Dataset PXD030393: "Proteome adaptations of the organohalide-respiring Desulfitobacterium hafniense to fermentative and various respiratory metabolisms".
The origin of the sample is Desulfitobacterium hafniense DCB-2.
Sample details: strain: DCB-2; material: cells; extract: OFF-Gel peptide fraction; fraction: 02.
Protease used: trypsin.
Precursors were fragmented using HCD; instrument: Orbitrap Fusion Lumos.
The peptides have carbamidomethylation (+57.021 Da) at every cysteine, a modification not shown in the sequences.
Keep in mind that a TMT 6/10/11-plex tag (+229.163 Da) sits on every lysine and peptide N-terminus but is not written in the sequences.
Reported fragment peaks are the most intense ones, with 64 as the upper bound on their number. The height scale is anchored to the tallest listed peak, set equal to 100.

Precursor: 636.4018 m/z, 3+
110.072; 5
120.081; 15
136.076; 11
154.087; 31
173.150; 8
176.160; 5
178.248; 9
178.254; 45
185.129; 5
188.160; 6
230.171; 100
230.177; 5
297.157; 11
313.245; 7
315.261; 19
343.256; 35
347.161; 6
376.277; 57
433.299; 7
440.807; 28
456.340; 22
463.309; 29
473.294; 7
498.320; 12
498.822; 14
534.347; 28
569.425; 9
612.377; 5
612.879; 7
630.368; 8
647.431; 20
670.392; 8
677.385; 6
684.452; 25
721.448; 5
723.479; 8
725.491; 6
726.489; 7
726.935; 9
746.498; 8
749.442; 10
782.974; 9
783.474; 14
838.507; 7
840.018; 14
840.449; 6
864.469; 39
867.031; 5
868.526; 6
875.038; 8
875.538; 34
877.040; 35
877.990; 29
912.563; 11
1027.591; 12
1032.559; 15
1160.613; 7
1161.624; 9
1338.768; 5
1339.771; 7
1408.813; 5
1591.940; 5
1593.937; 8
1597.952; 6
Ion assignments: 376.277 -> y1 +K, 440.807 -> y3²⁺ +FK, 498.320 -> y4²⁺ +D, 612.377 -> y6²⁺ +ID, 1338.768 -> y7 +D, 782.974 -> y9²⁺ +LI, 343.256 -> b1 +L, 456.340 -> b2 +L, 569.425 -> b3 +I, 684.452 -> b4 +D, 912.563 -> b6 +ID, 1027.591 -> b7 +D, 315.261 -> a1, 120.081 -> imm. F, 230.171 -> tag ion, 498.822 -> y4²⁺ M+1, 612.879 -> y6²⁺ M+1, 783.474 -> y9²⁺ M+1, 1339.771 -> y7 M+1
Peptide: LLIDIDDFKK
ID confidence: near certain, 99%
Mods: only the fixed ones | Monoisotopic mass: 1906.1748 Da | Error: +4.6 ppm | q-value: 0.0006 | Source protein: Diguanylate cyclase (Dhaf_1751, B8FPY3) | Location: 260-269 | Organism: Desulfitobacterium hafniense | Peptide ends: one end was not made by the enzyme | Residues whose order the peaks leave open: I5-D6, F8-K9